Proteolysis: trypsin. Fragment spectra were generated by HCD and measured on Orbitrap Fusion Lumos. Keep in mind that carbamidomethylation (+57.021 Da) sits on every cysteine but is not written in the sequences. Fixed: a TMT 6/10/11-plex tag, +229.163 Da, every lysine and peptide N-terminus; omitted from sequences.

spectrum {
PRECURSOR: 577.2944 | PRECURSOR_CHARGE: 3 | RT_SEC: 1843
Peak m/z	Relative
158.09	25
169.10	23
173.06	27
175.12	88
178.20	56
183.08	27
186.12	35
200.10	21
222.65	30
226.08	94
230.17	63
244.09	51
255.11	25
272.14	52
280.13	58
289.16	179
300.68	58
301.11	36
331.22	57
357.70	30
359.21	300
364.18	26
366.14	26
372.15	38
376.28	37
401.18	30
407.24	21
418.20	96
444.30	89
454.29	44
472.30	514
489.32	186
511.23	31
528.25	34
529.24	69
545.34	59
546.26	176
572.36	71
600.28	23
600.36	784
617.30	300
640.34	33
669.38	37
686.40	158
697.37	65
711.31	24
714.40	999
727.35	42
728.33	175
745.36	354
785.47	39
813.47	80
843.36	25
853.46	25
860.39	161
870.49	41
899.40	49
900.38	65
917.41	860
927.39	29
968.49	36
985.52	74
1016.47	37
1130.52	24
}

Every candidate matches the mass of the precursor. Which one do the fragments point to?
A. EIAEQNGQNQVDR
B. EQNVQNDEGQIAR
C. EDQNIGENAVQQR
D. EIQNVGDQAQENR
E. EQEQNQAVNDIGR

D: EIQNVGDQAQENR.

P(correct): 99%
Peaks accounted for: 158.09 y1-NH3, 173.06 int(GD), 175.12 y1, 200.10 int(QA), 230.17 whole tag, 244.09 int(DQ), 272.14 y2-NH3, 289.16 y2, 301.11 int(GDQ), 331.22 a1, 359.21 b1, 364.18 y6-H2O^2+, 372.15 int(QEN), 401.18 y3-NH3, 418.20 y3, 444.30 a2, 454.29 b2-H2O, 472.30 b2, 528.25 y4-H2O, 529.24 y4-NH3, 546.26 y4, 572.36 a3, 600.28 y5-NH3, 600.36 b3, 617.30 y5, 686.40 a4, 697.37 b4-NH3, 714.40 b4, 727.35 y6-H2O, 728.33 y6-NH3, 745.36 y6, 785.47 a5, 813.47 b5, 843.36 y7-NH3, 853.46 b6-NH3, 860.39 y7, 870.49 b6, 899.40 y8-H2O, 900.38 y8-NH3, 917.41 y8, 968.49 b7-NH3, 985.52 b7, 1016.47 y9, 1130.52 y10